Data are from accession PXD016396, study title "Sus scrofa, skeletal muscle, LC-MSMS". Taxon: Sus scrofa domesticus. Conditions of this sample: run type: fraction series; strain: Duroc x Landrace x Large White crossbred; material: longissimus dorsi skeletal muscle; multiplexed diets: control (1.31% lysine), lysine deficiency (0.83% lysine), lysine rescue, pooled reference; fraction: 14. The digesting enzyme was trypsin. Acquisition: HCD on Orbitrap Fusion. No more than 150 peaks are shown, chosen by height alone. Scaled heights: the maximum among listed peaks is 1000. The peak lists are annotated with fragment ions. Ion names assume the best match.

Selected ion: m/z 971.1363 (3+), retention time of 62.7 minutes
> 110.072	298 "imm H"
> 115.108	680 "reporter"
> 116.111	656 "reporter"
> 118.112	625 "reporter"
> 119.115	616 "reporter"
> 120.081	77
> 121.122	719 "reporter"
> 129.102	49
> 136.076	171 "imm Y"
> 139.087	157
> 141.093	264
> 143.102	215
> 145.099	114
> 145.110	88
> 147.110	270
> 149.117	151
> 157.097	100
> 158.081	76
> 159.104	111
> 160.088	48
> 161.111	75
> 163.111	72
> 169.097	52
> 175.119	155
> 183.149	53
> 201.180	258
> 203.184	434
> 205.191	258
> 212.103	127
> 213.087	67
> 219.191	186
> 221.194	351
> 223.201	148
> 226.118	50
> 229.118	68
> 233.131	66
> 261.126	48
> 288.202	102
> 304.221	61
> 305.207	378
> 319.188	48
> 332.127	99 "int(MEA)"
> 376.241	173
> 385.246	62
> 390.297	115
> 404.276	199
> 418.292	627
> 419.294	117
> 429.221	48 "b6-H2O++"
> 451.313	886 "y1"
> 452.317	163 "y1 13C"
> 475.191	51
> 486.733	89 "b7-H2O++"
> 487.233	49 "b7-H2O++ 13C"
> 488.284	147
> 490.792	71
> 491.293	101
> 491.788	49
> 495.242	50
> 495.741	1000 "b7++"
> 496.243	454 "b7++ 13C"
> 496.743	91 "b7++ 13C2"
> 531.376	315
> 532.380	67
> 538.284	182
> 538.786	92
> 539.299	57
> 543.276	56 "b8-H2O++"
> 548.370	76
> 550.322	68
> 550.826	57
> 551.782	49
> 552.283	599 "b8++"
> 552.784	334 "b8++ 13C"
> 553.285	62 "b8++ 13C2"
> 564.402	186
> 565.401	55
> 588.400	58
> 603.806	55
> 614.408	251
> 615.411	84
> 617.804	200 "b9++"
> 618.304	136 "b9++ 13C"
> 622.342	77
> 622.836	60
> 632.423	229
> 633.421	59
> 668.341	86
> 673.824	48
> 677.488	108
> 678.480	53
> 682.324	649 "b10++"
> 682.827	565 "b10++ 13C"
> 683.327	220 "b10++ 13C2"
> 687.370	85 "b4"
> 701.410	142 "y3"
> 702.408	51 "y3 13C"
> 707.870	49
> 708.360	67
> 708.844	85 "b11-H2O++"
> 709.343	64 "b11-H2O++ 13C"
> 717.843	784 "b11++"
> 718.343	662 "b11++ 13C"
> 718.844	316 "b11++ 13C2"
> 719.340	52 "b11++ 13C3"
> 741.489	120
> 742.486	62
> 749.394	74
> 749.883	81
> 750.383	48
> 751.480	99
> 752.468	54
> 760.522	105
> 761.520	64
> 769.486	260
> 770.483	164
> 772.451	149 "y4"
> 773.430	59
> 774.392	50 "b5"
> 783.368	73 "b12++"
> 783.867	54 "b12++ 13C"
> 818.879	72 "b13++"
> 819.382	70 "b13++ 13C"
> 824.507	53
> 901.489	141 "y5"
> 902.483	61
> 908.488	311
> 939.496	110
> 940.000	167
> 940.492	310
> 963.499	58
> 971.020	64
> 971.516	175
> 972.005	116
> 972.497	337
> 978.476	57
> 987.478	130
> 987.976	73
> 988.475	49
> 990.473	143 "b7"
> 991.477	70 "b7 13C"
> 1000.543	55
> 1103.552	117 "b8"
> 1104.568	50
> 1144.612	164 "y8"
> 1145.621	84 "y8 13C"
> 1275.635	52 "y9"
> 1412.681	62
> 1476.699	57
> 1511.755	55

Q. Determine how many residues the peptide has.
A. 22 residues.

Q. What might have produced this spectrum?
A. [+304.2054]-ASSHSTDLMEAMAMGSVEASYK[+304.2054]
Confidence in the match: firm, 99%